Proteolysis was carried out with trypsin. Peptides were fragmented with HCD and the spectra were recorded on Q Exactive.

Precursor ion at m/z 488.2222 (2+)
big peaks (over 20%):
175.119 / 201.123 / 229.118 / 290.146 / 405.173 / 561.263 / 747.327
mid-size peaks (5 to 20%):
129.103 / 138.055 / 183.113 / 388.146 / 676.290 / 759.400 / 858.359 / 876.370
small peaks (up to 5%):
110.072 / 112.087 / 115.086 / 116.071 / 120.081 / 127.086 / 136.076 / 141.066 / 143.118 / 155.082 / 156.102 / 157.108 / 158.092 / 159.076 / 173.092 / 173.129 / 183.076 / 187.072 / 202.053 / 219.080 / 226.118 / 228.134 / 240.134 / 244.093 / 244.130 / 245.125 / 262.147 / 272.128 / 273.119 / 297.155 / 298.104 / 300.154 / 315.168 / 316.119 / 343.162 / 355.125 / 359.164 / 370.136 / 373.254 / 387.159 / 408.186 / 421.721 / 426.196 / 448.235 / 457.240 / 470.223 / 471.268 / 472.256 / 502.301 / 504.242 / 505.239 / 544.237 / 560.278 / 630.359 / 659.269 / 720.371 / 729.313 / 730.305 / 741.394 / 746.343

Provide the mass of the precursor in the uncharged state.
With 1.00728 as the proton mass, (m/z − 1.00728) × 2 = 974.430 Da.

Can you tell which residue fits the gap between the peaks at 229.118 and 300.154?
The difference is 71.036, which corresponds to alanine (A), residue mass 71.037.

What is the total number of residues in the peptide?
Residues: 9.

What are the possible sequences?
VEADGVN[Deamidated]DR (prob. 99%)

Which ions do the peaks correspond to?
112.087 = immonium R-NH3; 157.108 = y(1)-H2O; 158.092 = y(1)-NH3; 159.076 = internal AD-CO; 175.119 = y(1); 187.072 = internal AD; 201.123 = a(2); 229.118 = b(2); 244.093 = internal ADG; 272.128 = y(5)-H2O(2+); 273.119 = y(2)-NH3; 290.146 = y(2); 300.154 = b(3); 343.162 = internal ADGV; 387.159 = y(3)-H2O; 388.146 = y(3)-NH3; 405.173 = y(3); 504.242 = y(4); 544.237 = y(5)-NH3; 561.263 = y(5); 659.269 = y(6)-NH3; 676.290 = y(6); 729.313 = y(7)-H2O; 730.305 = y(7)-NH3; 747.327 = y(7); 858.359 = y(8)-H2O; 876.370 = y(8)

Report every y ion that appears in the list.
y1, y2, y3, y4, y5, y6, y7 and y8.